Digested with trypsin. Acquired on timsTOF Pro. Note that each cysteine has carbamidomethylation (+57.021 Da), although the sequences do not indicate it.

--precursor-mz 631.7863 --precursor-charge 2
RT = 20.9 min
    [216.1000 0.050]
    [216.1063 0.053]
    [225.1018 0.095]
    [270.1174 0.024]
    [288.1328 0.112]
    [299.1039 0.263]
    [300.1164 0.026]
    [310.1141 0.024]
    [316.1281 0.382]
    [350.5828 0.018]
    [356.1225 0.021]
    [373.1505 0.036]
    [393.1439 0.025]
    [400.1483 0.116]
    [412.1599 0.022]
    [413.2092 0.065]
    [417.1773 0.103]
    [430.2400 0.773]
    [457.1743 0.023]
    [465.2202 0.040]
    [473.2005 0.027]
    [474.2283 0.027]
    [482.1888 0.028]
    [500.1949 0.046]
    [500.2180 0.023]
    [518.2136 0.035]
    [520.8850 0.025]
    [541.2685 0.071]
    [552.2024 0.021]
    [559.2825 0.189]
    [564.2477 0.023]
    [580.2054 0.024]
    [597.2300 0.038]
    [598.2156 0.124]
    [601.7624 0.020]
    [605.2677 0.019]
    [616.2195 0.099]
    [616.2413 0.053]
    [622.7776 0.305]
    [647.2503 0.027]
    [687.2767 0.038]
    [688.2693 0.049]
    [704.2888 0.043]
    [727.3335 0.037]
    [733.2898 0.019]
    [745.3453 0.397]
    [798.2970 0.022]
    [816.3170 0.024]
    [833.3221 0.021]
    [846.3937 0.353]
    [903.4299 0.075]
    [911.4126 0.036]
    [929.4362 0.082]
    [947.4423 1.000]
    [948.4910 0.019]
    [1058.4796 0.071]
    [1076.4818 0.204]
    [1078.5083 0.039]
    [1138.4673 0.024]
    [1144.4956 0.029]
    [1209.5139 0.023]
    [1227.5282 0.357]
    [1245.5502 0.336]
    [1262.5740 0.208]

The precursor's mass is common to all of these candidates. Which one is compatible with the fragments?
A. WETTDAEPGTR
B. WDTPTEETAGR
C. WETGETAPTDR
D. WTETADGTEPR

A, WETTDAEPGTR. Compare the matched b and y ions: 11 for A, 2 for B, 8 for C and 7 for D.

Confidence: 0.99
Ion assignments: y4 430.24; y5 559.28; y7 745.35; y8 846.39; y9 947.44; y9^2 474.23; y10 1076.48; b2 316.13; b3 417.18; b6 704.29; b7 833.32; y4-NH3 413.21; y5-H2O 541.27; y7-H2O 727.33; y9-H2O 929.44; y9-H2O^2 465.22; y10-H2O 1058.48; b4-H2O 500.22; a2 288.13; precursor-H2O^2 622.78